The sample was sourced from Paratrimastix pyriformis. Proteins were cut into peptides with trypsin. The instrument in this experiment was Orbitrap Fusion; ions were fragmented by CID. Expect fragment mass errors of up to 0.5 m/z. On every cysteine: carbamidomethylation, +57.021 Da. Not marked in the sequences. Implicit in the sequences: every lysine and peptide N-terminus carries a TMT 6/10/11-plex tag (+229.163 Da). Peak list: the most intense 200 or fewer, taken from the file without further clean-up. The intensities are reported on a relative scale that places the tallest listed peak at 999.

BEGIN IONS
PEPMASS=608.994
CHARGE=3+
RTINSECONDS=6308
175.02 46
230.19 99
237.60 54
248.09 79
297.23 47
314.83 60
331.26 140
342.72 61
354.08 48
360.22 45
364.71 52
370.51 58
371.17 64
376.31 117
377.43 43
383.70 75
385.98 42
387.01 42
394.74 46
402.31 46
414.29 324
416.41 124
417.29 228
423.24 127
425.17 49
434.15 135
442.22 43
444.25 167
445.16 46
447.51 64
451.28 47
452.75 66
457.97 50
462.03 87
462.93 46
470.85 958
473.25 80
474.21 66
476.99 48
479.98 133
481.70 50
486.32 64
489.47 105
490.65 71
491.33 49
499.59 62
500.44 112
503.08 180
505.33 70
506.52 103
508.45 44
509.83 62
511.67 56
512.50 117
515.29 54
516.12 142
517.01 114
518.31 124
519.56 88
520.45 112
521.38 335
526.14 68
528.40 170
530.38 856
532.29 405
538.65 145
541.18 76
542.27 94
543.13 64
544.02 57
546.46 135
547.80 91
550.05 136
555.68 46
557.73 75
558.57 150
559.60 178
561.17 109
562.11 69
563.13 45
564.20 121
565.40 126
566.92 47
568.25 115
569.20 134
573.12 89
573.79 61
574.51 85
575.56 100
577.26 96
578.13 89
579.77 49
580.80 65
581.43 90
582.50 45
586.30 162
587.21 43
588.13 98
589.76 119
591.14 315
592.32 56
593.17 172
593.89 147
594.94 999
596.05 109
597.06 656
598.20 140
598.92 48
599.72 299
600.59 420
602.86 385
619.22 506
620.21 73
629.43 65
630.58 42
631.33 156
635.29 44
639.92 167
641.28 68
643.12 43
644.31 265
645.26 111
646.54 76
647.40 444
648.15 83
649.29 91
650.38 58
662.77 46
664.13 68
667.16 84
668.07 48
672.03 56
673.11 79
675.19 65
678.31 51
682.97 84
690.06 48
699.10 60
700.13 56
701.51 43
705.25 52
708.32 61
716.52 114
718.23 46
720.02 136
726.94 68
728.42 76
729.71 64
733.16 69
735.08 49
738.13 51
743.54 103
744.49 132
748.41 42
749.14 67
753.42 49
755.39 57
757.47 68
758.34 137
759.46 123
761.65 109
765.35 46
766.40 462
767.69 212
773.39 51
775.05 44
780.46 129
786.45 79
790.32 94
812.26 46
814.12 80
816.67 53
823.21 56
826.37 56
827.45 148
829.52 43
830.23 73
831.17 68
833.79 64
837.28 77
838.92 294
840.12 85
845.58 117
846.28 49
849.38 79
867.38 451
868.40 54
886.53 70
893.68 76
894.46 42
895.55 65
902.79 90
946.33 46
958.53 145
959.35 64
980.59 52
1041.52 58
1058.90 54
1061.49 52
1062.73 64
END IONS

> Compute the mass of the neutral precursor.
Multiplying (m/z − 1.00728) by 3 gives a neutral mass of 1823.960 Da.

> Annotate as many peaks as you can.
360.22 y(3) +GQR | 417.29 y(4) +G | 532.29 y(5) +D | 619.22 y(6) +S | 766.40 y(7) +F | 867.38 y(8) +T | 434.15 y(8)^2+ | 980.59 y(9) +I | 631.33 b(5) | 744.49 b(6) +I | 845.58 b(7) +T | 958.53 b(8) +I | 479.98 b(8)^2+ | 530.38 b(9)^2+ +T | 647.40 b(11)^2+ +FS | 470.85 b(8)-H2O^2+ | 521.38 b(9)-H2O^2+ | 594.94 b(10)-H2O^2+ | 716.52 a(6) | 620.21 y(6) isotope | 868.40 y(8) isotope | 959.35 b(8) isotope

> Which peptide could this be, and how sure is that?
GVASSITITFSDGGQR
Confidence in the match: 0.99
Not ruled out: n/a

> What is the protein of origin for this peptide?
(d)CMP kinase (PAPYR_1204, A0ABQ8USD4), residues 62 to 77.

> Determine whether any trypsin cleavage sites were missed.
No missed sites.

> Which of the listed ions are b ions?
b5, b6, b7, b8, b9 and b11.